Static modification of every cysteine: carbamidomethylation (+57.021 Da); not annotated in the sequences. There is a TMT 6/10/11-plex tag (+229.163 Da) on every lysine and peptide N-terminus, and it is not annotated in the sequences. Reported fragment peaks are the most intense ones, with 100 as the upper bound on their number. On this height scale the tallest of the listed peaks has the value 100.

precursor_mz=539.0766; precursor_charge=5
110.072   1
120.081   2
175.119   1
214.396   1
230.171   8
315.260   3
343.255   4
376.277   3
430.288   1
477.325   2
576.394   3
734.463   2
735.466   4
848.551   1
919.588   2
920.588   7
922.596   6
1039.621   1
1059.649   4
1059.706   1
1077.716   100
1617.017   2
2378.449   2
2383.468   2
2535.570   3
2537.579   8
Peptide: IM[Oxidation]LFTNEDNPHGNDSAKASR
Posterior probability: 0.60
Neutral mass: 2690.347 Da
Identified fragments: 110.072: immonium H; 120.081: immonium F; 175.119: y1; 230.171: tag ion; 315.260: a1; 343.255: b1

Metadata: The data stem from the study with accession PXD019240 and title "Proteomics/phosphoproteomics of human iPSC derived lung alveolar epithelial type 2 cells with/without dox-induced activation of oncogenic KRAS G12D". The sample is from Homo sapiens. Proteins were proteolysed with trypsin. Instrument of acquisition: Q Exactive HF-X. Multiply charged fragments may be listed at their singly charged m/z, since the data were charge-deconvoluted.